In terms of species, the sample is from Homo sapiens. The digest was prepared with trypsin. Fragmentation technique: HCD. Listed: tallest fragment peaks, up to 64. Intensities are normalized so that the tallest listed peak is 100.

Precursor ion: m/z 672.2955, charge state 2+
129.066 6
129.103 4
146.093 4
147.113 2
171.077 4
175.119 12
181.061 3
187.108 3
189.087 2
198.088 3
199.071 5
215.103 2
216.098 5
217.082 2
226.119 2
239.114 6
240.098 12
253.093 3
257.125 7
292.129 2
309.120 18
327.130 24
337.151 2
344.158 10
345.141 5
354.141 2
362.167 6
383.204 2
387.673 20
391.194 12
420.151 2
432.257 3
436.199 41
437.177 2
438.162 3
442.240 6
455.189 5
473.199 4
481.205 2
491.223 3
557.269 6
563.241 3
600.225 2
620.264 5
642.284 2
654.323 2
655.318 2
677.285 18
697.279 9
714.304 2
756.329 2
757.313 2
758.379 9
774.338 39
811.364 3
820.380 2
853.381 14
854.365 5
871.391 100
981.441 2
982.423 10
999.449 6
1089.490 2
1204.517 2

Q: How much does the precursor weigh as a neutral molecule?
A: The expression (m/z − 1.00728) × 2 evaluates to 1342.576 Da.

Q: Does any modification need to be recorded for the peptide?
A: None.

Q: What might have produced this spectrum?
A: ESQQPPGGGDTDR - 99%

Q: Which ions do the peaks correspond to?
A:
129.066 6 unknown
129.103 4 unknown
146.093 4 unknown
147.113 2 unknown
171.077 4 unknown
175.119 12 y1
181.061 3 unknown
187.108 3 unknown
189.087 2 a2
198.088 3 SQ-H2O internal
199.071 5 b2-H2O
215.103 2 unknown
216.098 5 SQ internal
217.082 2 b2
226.119 2 QP internal
239.114 6 unknown
240.098 12 unknown
253.093 3 unknown
257.125 7 QQ internal
292.129 2 unknown
309.120 18 unknown
327.130 24 b3-H2O
337.151 2 unknown
344.158 10 SQQ internal
345.141 5 b3
354.141 2 unknown
362.167 6 unknown
383.204 2 unknown
387.673 20 y8^2+
391.194 12 y3
420.151 2 unknown
432.257 3 unknown
436.199 41 y9^2+
437.177 2 unknown
438.162 3 unknown
442.240 6 unknown
455.189 5 b4-H2O
473.199 4 b4
481.205 2 PPGGGD internal
491.223 3 y10-H2O^2+
557.269 6 unknown
563.241 3 y5
600.225 2 unknown
620.264 5 y6
642.284 2 unknown
654.323 2 unknown
655.318 2 unknown
677.285 18 y7
697.279 9 unknown
714.304 2 unknown
756.329 2 y8-H2O
757.313 2 y8-NH3
758.379 9 unknown
774.338 39 y8
811.364 3 unknown
820.380 2 unknown
853.381 14 y9-H2O
854.365 5 y9-NH3
871.391 100 y9
981.441 2 y10-H2O
982.423 10 y10-NH3
999.449 6 y10
1089.490 2 unknown
1204.517 2 unknown